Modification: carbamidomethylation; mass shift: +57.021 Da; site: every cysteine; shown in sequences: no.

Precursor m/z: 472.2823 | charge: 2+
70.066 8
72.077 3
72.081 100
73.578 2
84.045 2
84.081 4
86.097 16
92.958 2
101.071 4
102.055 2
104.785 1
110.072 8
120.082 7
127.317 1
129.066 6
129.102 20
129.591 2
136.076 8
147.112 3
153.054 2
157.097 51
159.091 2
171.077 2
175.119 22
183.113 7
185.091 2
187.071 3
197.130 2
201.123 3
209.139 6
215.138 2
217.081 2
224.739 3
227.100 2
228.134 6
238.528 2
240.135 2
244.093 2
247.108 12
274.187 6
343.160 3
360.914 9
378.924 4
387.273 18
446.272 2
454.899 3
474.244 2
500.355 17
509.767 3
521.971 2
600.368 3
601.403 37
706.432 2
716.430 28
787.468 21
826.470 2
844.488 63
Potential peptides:
  VGADTIIVR (0.99)
Mass error: +0.2 ppm; Backbone bonds with an ion: 8 of 8; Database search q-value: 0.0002; Cleavage: one end was not made by the enzyme
Ion assignments: 72.081 is imm. V; 86.097 is imm. L/I; 101.071 is int GA-CO; 129.066 is int GA; 129.102 is a2; 157.097 is b2; 175.119 is y1; 187.071 is int AD; 197.130 is int TI-H2O; 215.138 is int TI; 217.081 is int DT; 228.134 is b3; 244.093 is int GAD; 274.187 is y2; 343.160 is b4; 387.273 is y3; 500.355 is y4; 601.403 is y5; 716.430 is y6; 787.468 is y7; 826.470 is y8-H2O; 844.488 is y8

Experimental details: The specimen is from Verticillium dahliae JR2. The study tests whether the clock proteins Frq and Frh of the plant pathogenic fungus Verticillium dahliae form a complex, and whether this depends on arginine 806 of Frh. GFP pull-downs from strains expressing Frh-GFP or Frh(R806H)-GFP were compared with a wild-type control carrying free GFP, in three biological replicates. Sample details: strain: JR2; material: mycelium; medium: simulated xylem medium; time: 2 days; extract: GFP pull-down eluate. The proteins underwent trypsin digestion. The instrument in this experiment was Q Exactive HF. Note that fragments of known charge are reported as if singly charged.